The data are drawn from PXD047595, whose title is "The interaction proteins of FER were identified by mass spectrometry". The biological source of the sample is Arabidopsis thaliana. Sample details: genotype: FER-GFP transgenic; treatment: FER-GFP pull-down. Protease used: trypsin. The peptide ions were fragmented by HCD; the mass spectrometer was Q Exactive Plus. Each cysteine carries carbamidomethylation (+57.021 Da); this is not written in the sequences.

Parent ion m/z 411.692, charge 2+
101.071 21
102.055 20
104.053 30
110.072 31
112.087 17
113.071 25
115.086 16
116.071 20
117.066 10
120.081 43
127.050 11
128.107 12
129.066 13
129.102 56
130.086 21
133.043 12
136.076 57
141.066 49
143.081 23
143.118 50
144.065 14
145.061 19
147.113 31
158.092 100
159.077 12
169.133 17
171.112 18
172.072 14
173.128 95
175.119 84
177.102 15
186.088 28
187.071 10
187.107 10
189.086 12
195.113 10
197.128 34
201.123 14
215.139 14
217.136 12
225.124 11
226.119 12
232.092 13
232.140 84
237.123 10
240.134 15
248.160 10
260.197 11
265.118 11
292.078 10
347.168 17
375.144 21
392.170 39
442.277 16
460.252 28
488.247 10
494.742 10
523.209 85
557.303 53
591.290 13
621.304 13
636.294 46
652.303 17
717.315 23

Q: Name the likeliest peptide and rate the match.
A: SGSMLDGR (confidence 0.99)

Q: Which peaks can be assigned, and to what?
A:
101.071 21 n/a
102.055 20 n/a
104.053 30 imm(M)
110.072 31 n/a
112.087 17 imm(R-NH3)
113.071 25 n/a
115.086 16 n/a
116.071 20 n/a
117.066 10 a2+
120.081 43 n/a
127.050 11 b2-H2O+
128.107 12 n/a
129.066 13 n/a
129.102 56 n/a
130.086 21 n/a
133.043 12 n/a
136.076 57 n/a
141.066 49 n/a
143.081 23 n/a
143.118 50 n/a
144.065 14 n/a
145.061 19 b2+
147.113 31 n/a
158.092 100 y1-NH3+
159.077 12 n/a
169.133 17 n/a
171.112 18 n/a
172.072 14 n/a
173.128 95 n/a
175.119 84 y1+
177.102 15 n/a
186.088 28 n/a
187.071 10 n/a
187.107 10 n/a
189.086 12 n/a
195.113 10 n/a
197.128 34 n/a
201.123 14 n/a
215.139 14 n/a
217.136 12 n/a
225.124 11 n/a
226.119 12 n/a
232.092 13 b3+
232.140 84 y2+
237.123 10 n/a
240.134 15 n/a
248.160 10 n/a
260.197 11 n/a
265.118 11 n/a
292.078 10 n/a
347.168 17 y3+
375.144 21 n/a
392.170 39 n/a
442.277 16 n/a
460.252 28 y4+
488.247 10 n/a
494.742 10 n/a
523.209 85 n/a
557.303 53 n/a
591.290 13 y5+
621.304 13 n/a
636.294 46 n/a
652.303 17 n/a
717.315 23 n/a

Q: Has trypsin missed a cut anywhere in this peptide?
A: None.

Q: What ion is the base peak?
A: Assignment for m/z 158.092: y1-NH3+, i.e. the last residue (R), charge 1+ after loss of ammonia.

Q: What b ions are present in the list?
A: b2 and b3.

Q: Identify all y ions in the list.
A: y1, y2, y3, y4 and y5.